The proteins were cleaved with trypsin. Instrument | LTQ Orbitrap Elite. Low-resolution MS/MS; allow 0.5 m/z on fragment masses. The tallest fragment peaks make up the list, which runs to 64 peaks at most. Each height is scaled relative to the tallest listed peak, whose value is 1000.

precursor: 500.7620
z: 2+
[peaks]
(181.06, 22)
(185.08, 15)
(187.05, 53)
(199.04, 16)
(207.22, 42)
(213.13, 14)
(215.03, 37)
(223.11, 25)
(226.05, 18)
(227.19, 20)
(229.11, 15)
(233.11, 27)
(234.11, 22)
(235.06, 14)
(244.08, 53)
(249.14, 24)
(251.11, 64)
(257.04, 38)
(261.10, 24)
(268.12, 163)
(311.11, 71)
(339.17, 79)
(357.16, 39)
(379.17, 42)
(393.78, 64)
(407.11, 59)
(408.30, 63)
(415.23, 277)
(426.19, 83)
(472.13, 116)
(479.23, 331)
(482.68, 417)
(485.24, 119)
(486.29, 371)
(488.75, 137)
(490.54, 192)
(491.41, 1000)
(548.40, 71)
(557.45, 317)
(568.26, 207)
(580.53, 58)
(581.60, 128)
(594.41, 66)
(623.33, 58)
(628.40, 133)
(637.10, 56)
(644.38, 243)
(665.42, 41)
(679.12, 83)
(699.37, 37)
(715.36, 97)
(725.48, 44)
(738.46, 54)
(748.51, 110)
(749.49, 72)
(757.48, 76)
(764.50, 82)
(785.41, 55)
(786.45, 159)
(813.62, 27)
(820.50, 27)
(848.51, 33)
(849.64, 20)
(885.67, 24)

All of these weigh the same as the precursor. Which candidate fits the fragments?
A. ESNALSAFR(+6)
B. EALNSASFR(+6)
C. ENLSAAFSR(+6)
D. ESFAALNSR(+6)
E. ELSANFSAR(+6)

Answer: C (ENLSAAFSR(+6)).

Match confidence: 99%
Peak identities: 181.06 (y1); 244.08 (b2); 251.11 (y2-NH3); 268.12 (y2); 339.17 (b3-H2O); 357.16 (b3); 415.23 (y3); 426.19 (b4-H2O); 486.29 (y4); 491.41 (parent-H2O++); 557.45 (y5); 568.26 (b6-H2O); 644.38 (y6); 715.36 (b7-H2O); 757.48 (y7); 820.50 (b8)